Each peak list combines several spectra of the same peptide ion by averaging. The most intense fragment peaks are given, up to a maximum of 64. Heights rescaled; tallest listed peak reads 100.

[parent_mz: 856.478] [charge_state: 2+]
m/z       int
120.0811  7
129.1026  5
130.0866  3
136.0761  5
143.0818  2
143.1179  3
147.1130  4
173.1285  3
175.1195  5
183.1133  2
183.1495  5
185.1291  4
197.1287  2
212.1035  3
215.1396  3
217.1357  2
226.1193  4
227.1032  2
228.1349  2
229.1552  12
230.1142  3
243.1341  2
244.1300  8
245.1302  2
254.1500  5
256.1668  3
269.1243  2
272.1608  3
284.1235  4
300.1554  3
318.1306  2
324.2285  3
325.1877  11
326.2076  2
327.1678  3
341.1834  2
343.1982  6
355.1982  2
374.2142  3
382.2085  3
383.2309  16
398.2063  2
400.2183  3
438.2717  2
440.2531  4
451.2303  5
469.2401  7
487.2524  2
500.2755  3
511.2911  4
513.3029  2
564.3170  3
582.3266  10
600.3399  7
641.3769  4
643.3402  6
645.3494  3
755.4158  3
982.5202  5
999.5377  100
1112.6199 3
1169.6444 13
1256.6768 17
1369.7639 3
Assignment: AALSLSGIPFNGPIGAAR, 99%
Modifications: none
Elemental formula: C77H126N22O22
Calculated mass: 1710.9417 Da
Explained intensity: 61%
Backbone bonds with an ion: 11 of 17
Source protein: Polyribonucleotide nucleotidyltransferase (pnp, P05055)
Protein positions: 136-153
Order taken from the database: P9-F10, G12-I14, G15-A17
Annotation:
175.12 y1+
374.21 y4+
641.38 y7+
755.42 y8+
999.54 y10+
500.28 y10++
1112.62 y11+
1169.64 y12+
1256.68 y13+
1369.76 y14+
143.08 b2+
256.17 b3+
343.20 b4+
600.34 b7+
982.52 y10-NH3+
325.19 b4-H2O+
438.27 b5-H2O+
582.33 b7-H2O+
185.13 int(AL)
217.14 int(PF-CO)
245.13 int(PF)
254.15 int(ALS-H2O)
269.12 int(NGP)
272.16 int(ALS)
355.20 int(SGIP)
382.21 int(NGPI)
120.08 Imm-F

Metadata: Species sampled: Escherichia coli. Fragmentation = HCD.